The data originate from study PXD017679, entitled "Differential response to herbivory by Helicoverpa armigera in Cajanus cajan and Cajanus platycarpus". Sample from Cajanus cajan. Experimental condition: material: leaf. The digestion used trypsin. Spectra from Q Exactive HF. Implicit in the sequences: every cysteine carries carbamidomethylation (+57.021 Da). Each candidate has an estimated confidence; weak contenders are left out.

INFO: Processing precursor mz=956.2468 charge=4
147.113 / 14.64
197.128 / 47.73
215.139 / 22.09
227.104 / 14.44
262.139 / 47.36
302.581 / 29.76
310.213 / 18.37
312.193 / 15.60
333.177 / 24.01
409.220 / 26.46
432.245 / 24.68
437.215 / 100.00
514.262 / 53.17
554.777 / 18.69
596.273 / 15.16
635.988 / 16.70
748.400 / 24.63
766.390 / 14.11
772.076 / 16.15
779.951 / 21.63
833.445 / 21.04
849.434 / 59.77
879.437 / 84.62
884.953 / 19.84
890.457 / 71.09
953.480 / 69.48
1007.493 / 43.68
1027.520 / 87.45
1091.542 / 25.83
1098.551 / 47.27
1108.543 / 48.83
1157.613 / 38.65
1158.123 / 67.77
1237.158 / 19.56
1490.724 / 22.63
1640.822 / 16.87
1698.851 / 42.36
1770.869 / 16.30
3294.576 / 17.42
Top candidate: DAIHPTLMQTLEGTPVLVHAGPFANIAHGNSSIVADK 99%
Modified residues: none; Formula: C169H269N47O52S; Explained intensity: 84%; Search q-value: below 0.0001; Organism: Cajanus cajan; Precursor neutral mass: 3820.958 Da; Residues whose order the peaks leave open: D1-H4, P5-L7, L11-T14, P15-V18, P22-I26, N30-I33
Explained peaks:
147.113,y1
197.128,int(PV)
215.139,int(TL)
262.139,y2
310.213,int(PVL)
312.193,int(PTL)
333.177,y3
409.220,a4
432.245,y4
437.215,b4
514.262,y10++
554.777,b10++
635.988,y19+++
748.400,b7
772.076,y23+++
833.445,y8
849.434,y17++
879.437,b8
884.953,y18++
890.457,y9
953.480,y19++
1007.493,b9
1027.520,y10
1098.551,y11
1108.543,b10
1157.613,y23++
1158.123,y23++ isotope
1490.724,b14-H2O
1640.822,y16